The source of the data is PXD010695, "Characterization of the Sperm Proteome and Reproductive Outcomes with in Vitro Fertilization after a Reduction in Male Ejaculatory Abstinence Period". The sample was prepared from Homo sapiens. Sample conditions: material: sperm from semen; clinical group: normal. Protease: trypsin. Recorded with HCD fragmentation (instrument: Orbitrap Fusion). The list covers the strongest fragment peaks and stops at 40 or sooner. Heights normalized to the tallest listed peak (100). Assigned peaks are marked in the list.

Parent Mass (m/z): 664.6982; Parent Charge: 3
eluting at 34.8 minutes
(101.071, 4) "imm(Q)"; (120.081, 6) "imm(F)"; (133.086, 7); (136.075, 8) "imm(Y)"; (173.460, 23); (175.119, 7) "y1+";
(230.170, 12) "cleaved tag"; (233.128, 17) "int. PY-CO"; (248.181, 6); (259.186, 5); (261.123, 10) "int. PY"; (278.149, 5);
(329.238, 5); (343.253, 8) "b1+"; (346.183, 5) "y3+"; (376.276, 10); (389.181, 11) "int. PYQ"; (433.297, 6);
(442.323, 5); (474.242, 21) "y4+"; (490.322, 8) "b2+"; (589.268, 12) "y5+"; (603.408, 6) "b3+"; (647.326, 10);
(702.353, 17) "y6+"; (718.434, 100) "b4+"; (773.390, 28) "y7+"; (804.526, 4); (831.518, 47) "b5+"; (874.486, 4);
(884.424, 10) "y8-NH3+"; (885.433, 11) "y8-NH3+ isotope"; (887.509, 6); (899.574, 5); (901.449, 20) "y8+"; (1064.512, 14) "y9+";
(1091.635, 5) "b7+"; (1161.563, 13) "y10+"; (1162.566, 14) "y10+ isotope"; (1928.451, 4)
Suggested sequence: [+229.1629]-LFLDIPYQALDQGNR
Certainty: 99%
Mods: a TMT 6/10/11-plex tag on the N-terminus | Monoisotopic mass: 1991.0679 Da | Mass error: +2.4 ppm | Intensity explained: 79% | Bonds covered: 13 of 14 | Taxon: Homo sapiens | Precursor neutral mass: 1991.073 Da